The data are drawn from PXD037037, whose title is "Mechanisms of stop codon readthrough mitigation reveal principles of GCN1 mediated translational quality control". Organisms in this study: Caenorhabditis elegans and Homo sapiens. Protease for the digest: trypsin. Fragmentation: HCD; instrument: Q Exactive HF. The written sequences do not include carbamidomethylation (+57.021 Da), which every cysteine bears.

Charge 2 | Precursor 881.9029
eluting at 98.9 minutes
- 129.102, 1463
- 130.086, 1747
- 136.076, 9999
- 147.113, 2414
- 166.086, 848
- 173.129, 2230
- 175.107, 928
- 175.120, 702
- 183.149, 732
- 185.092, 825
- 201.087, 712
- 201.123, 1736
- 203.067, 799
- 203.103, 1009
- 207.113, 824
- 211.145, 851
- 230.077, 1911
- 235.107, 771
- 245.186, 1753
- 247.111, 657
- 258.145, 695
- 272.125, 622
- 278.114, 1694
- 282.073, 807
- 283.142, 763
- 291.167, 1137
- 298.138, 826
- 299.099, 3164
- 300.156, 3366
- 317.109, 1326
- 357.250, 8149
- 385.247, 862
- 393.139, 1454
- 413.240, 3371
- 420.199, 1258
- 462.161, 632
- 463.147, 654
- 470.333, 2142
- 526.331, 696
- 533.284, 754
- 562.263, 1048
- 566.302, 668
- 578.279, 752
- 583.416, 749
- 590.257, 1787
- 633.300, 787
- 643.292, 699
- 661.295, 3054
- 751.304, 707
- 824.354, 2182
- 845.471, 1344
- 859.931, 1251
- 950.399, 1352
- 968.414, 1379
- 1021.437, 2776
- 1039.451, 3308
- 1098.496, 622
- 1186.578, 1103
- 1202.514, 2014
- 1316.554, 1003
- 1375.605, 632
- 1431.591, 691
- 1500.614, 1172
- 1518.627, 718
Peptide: TTSYHAYGSAYNDSLL
Posterior probability: 99%
Chemical formula: C78H111N19O28; Mass error: +3.8 ppm; Bond coverage: 10 of 15; From protein: Intermediate filament protein ifd-2 (ifd-2, Q19782); Residues: 428-443; Taxon: Caenorhabditis elegans; Precursor neutral mass: 1761.791 Da; Order not shown by the fragments: S3-H5, G8-S9
What each peak is:
ion	m/z
imm(Y)	136.076
a2	175.107
b2-H2O	185.092
b2	203.103
y2	245.186
b3-H2O	272.125
internal-NDS-H2O	299.099
internal-NDS	317.109
internal-YND	393.139
a5	562.263
b5	590.257
a6	633.300
b6	661.295
b14-NH3++	751.304
b7	824.354
b9-H2O	950.399
b9	968.414
b10-H2O	1021.437
b10	1039.451
b11	1202.514
b12	1316.554
b13	1431.591
b14-H2O	1500.614
b14	1518.627